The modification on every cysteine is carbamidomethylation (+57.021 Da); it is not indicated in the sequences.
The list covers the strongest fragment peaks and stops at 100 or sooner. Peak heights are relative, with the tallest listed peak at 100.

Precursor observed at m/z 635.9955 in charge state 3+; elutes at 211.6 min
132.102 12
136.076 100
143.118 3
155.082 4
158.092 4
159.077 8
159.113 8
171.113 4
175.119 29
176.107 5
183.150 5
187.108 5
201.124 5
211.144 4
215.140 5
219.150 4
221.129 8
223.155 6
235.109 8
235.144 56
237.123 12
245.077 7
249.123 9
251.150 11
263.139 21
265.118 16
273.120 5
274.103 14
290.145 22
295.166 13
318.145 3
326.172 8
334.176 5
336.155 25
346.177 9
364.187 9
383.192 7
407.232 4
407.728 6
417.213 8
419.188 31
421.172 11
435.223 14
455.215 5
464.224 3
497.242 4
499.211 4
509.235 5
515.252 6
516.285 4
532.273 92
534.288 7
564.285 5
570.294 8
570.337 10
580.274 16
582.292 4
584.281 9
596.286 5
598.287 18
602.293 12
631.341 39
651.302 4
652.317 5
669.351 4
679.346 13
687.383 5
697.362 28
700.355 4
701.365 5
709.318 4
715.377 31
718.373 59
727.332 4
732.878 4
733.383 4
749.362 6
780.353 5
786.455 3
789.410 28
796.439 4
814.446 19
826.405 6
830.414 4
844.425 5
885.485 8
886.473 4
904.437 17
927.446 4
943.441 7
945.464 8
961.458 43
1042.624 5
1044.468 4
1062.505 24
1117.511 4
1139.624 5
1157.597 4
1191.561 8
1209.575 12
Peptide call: HITYSLVAGGTGPLDEYL (99%)
Modifications: none
Matched intensity: 27%
Backbone bonds with an ion: 9 of 17
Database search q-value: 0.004
Observed mass: 1904.965 Da
Peptide ends: one end was not made by the enzyme
Ions assigned: 132.10 [y1 +L], 295.17 [y2 +Y], 652.32 [y5 +LDE], 251.15 [b2 +HI], 602.29 [b5 +TYS], 715.38 [b6 +L], 814.45 [b7 +V], 407.73 [b7^2+], 885.49 [b8 +A], 1157.60 [b12], 584.28 [b5-H2O], 697.36 [b6-H2O], 796.44 [b7-H2O], 570.29 [b12-H2O^2+], 732.88 [b15-H2O^2+], 223.16 [a2], 687.38 [a6], 786.46 [a7], 273.12 [int GGTG], 326.17 [int PLD], 346.18 [int YSL-H2O], 364.19 [int YSL], 383.19 [int GPLD], 455.22 [int PLDE], 136.08 [imm Y], 733.38 [b15-H2O^2+ isotope]

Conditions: The protease used was trypsin. Instrument: Q Exactive, HCD.